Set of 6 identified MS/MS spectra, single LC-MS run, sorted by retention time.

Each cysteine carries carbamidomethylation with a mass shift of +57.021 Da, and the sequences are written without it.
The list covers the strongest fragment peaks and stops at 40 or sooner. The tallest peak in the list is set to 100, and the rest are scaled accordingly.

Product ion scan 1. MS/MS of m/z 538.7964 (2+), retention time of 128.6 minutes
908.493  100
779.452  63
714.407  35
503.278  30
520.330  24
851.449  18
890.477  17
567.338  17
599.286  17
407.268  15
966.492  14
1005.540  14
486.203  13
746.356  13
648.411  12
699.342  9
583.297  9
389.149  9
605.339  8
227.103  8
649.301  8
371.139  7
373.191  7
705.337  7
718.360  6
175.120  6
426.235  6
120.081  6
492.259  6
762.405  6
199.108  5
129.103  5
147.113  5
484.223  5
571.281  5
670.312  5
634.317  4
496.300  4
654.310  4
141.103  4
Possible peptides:
#1 APEMQIFLK 0.99
Peaks accounted for: immonium F = 120.081; y1-H2O = 129.103; a2 = 141.103; y1 = 147.113; internal PE-CO = 199.108; internal PE = 227.103; internal EMQ-H2O = 371.139; internal MQI = 373.191; internal EMQ = 389.149; y3 = 407.268; internal PEMQ = 486.203; y8 2+ = 503.278; internal PEMQI = 599.286; y5 = 648.411; internal PEMQIF = 746.356; y6 = 779.452; y7-H2O = 890.477; y7 = 908.493; y8 = 1005.540

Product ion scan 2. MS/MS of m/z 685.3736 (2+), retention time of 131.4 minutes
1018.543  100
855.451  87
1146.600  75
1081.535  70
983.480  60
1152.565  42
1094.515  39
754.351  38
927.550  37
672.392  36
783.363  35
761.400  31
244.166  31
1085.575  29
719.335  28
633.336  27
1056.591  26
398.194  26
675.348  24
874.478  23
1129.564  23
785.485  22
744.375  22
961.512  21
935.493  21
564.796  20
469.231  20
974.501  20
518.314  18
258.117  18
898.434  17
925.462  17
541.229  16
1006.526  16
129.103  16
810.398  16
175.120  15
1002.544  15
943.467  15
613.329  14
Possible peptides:
#1 NAQEAAILDSIPK 0.90
Peaks accounted for: y1-H2O = 129.103; y2 = 244.166; y6 = 672.392; y7 = 785.485; y9 = 927.550; y10 = 1056.591

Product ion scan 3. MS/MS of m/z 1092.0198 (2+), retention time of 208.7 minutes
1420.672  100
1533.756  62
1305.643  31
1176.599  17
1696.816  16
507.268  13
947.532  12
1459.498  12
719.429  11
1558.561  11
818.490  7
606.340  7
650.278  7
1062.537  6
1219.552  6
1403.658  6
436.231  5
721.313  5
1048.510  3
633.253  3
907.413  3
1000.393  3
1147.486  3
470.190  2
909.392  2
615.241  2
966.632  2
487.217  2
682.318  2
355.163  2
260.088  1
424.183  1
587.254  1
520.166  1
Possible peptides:
#1 DGSLNYIDENDEVLVAGFGR 0.99
Peaks accounted for: b3 = 260.088; b4-H2O = 355.163; y4 = 436.231; b5-NH3 = 470.190; b5 = 487.217; y5 = 507.268; y6 = 606.340; b6-NH3 = 633.253; b6 = 650.278; y8 = 818.490; y9 = 947.532; y11 = 1176.599; y12 = 1305.643; y13 = 1420.672; y14 = 1533.756; y15 = 1696.816

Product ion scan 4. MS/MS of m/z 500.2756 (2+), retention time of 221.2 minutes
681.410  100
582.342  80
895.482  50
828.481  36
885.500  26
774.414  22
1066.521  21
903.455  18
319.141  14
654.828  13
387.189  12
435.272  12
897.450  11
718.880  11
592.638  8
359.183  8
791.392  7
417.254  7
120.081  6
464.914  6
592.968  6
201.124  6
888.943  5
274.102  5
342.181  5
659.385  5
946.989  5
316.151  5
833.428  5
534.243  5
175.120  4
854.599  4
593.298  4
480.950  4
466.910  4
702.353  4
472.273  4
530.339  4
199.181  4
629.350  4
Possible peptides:
#1 NGFVFFLR 0.99
Peaks accounted for: immonium F = 120.081; y1 = 175.120; b3 = 319.141; y3 = 435.272; y4 = 582.342; y5 = 681.410; y6 = 828.481; y7 = 885.500

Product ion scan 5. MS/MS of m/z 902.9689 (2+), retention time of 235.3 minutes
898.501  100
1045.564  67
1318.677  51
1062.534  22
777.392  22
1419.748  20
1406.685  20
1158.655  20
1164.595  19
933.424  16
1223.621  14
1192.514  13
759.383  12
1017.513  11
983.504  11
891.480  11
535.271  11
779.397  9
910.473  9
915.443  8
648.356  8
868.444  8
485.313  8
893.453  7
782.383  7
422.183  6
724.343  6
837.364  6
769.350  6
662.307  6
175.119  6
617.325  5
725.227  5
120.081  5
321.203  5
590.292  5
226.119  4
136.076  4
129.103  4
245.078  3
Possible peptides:
#1 ASINTCLFPLAAEELR 0.90
Peaks accounted for: immonium F = 120.081; y1 = 175.119; y5 = 617.325; y8 = 898.501; y9 = 1045.564; y10 = 1158.655; y11 = 1318.677; y12 = 1419.748

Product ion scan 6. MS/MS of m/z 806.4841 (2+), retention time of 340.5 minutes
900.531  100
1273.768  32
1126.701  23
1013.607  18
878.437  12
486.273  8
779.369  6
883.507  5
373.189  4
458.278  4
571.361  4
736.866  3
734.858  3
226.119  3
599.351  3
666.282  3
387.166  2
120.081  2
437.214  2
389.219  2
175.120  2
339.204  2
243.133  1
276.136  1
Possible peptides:
#1 IPQFLLPPLFTAVR 0.90
Peaks accounted for: immonium F = 120.081; y1 = 175.120; internal PQ = 226.119; internal QF = 276.136; b3 = 339.204; internal PQF = 373.189; internal QFL = 389.219; a4 = 458.278; b4 = 486.273; a5 = 571.361; b5 = 599.351; y8-NH3 = 883.507; y8 = 900.531; y9 = 1013.607; y10 = 1126.701; y11 = 1273.768

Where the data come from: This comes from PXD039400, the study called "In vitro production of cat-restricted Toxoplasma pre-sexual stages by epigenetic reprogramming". Species in the dataset: Homo sapiens and Toxoplasma gondii RH. Sample conditions: strain: RH AP2XII-1 mAID / AP2XI-2 mAID; material: infected human foreskin fibroblast cells; genotype: AP2XII-1 and AP2XI-2 conditional double knockdown (auxin-inducible degron); treatment: indole-3-acetic acid (AP2 depletion); time: 48 h; medium: DMEM with 10% fetal bovine serum. Proteolytic enzyme: trypsin. What were the spectra measured on? Q Exactive HF.